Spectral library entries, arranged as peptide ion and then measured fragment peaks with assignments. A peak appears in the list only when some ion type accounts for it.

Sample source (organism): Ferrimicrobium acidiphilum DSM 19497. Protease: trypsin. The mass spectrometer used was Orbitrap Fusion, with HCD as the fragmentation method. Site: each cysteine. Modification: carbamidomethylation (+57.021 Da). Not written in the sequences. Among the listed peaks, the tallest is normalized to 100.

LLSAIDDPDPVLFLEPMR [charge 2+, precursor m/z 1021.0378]
199.180	13 (a2)
227.175	13 (b2)
272.162	9 (int. LSA)
296.196	10 (b3-18)
314.208	12 (b3)
367.234	22 (b4-18)
385.247	22 (b4)
403.212	18 (y3)
532.251	10 (y4)
728.377	10 (b7)
792.408	23 (y6)
905.495	17 (y7)
1101.618	66 (y9)
1313.696	100 (y11)
1428.735	20 (y12)
1429.738	22 (y12 iso1)
1543.751	52 (y13)
1656.855	13 (y14)
Reliability: 0.99

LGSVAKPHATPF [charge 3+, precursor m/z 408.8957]
120.080	23 (immonium F)
143.117	8 (a2)
166.086	9 (y1)
171.113	25 (b2)
226.118	11 (int. GSV-18)
240.135	7 (b3-18)
244.129	4 (int. GSV)
258.145	12 (b3)
263.139	100 (y2)
315.167	7 (int. GSVA)
329.219	6 (a4)
339.198	11 (b4-18)
357.215	3 (b4)
364.188	6 (y3)
395.733	12 (b8^2)
403.223	7 (prec-17^3)
407.206	12 (int. PHAT)
422.245	4 (b9-18^2)
431.251	15 (b9^2)
434.252	8 (int. AKPH)
472.770	19 (b10-18^2)
481.776	23 (b10^2)
547.297	6 (y11-18^2)
556.301	5 (y11^2)
651.327	4 (y6-18)
669.339	7 (y6)
779.419	3 (y7-18)
868.472	8 (y8)
Reliability: 0.99